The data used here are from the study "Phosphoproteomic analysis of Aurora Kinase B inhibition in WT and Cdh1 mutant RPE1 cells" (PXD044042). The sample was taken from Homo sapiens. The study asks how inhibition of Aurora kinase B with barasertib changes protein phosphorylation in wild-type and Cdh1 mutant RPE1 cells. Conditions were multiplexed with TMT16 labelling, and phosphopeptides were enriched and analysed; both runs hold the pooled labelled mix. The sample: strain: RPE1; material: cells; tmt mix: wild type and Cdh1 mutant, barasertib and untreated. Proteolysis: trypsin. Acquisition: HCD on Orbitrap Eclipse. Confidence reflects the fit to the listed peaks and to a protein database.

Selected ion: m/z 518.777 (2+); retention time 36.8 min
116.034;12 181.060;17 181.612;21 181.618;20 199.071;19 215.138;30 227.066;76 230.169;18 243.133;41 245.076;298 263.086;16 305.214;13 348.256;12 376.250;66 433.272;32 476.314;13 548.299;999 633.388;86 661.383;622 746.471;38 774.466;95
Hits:
#1 (tmtpro)-AGDLLED [near certain]
Modifications: a TMTpro tag on the N-terminus | Calculated monoisotopic mass: 1035.5409 Da | Share of listed intensity explained: 93% | Source protein: Hepatoma-derived growth factor (HDGF, P51858) | Location: 158-164 | Species: Homo sapiens | Precursor neutral mass: 1035.539 Da | Specificity: one end was not made by the enzyme | Residues the ladder does not order: E6-D7
Assignments: 548.299 b3, 661.383 b4, 245.076 y2-H2O, 774.466 b5, 633.388 a4, 376.250 b1, 243.133 internal-LE, 746.471 a5, 433.272 b2, 215.138 internal-LE-CO, 263.086 y2, 305.214 cleaved tag, 116.034 y1-H2O, 348.256 a1